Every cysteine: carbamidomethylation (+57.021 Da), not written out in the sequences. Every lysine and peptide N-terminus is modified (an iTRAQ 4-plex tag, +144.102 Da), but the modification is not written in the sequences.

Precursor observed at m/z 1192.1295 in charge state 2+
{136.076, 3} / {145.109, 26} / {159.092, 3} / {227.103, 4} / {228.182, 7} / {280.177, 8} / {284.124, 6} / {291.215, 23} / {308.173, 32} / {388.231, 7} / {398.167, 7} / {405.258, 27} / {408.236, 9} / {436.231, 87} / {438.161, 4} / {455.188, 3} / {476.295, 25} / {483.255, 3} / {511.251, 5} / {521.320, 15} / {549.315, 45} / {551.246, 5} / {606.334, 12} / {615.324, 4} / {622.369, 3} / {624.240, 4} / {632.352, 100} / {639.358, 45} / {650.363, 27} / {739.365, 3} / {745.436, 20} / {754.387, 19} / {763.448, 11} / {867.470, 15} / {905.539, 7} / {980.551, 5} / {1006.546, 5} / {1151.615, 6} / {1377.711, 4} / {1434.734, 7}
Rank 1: YQITLWGPEGNILDYANK
Confidence: 99%
Chemical formula: C105[13C]6H167N25[15N]2O31
Precursor error: -0.8 ppm
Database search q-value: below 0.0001
Organism: Mus musculus
Peaks accounted for: b4-H2O = 632.352 | b2 = 436.231 | b3 = 549.315 | y4 = 639.358 | b1 = 308.173 | y2 = 405.258 | b4 = 650.363 | whole tag = 145.109 | y3 = 476.295 | y1 = 291.215 | b5-H2O = 745.436 | y5 = 754.387 | y6 = 867.470 | a3 = 521.320 | b5 = 763.448 | a2 = 408.236 | a1 = 280.177 | y2-NH3 = 388.231 | internal-PEGN = 398.167 | y12 = 1434.734 | internal-GPE = 284.124 | y9 = 1151.615 | internal-PEGNI = 511.251 | b7 = 1006.546 | y7 = 980.551 | internal-PE = 227.103 | y11 = 1377.711 | Y immonium = 136.076 | W immonium = 159.092 | a4 = 622.369

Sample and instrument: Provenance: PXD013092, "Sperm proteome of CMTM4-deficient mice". Origin (species): Mus musculus. The sample: material: sperm; itraq mix: Cmtm4 knockout and wild type. Peptides were produced with trypsin as the protease. The measurements were made on Q Exactive.